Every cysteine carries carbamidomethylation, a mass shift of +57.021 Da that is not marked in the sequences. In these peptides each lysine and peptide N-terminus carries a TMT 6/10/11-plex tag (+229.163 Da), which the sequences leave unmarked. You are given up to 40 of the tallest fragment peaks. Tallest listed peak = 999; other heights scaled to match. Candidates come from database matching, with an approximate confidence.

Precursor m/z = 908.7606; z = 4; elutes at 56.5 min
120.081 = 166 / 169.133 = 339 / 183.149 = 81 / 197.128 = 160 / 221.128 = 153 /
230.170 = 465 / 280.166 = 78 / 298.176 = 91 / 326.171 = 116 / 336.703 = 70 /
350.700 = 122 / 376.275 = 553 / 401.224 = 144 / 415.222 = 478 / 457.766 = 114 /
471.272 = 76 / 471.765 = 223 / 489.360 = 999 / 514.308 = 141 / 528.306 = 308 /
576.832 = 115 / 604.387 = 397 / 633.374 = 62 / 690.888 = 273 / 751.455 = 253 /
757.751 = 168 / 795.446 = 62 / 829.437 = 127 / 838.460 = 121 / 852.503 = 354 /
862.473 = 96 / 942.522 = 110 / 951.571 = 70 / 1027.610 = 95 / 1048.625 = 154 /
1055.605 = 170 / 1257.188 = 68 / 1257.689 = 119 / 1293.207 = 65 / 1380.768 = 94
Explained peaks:
- y1 +K, 376.275
- y2 +L, 489.360
- y3 +D, 604.387
- y4 +F, 751.455
- y5 +T, 852.503
- y6 +V, 951.571
- y7 +P, 1048.625
- b4^2+, 350.700
- b5 +E, 829.437
- b5^2+, 415.222
- b6 +I, 942.522
- b6^2+, 471.765
- b7 +L, 1055.605
- b7^2+, 528.306
- b8^2+ +P, 576.832
- b9^2+ +L, 633.374
- b10 +D, 1380.768
- b10^2+, 690.888
- b15^3+, 757.751
- b16^3+ +L, 795.446
- b17^2+ +E, 1257.188
- b17^3+, 838.460
- a7, 1027.610
- internal-PV-28, 169.133
- internal-PV, 197.128
- internal-PVT-18, 280.166
- internal-PVT, 298.176
- internal-PLD, 326.171
- imm(F), 120.081
- intact tag, 230.170
- b17^2+ isotope, 1257.689
First choice: GRQEEILPLDQEKFELEAPVTFDLK
Estimated confidence: 0.99
Modified residues: only the fixed ones | Molecular formula: C157[13C]12H270N35[15N]3O49 | Monoisotopic mass: 3631.0117 Da | Mass error: +0.4 ppm | Intensity explained: 88% | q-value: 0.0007 | Precursor neutral mass: 3631.013 Da | Residues whose order the peaks leave open: G1-E4, Q11-E15

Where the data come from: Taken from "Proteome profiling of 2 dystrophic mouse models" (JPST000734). The material is from Mus musculus. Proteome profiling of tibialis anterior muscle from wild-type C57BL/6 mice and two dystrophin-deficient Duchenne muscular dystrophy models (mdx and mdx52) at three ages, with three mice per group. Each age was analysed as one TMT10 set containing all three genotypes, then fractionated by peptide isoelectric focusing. Sample details: strain: C57BL/6 background; material: tibialis anterior muscle; health: mixed: healthy and Duchenne muscular dystrophy models; time: 16 weeks of age; multiplexed genotypes: wild type, mdx, mdx52 (3 mice each); fraction: IEF fraction 35. The digesting enzyme was trypsin. Spectra from Q Exactive, fragmentation method HCD.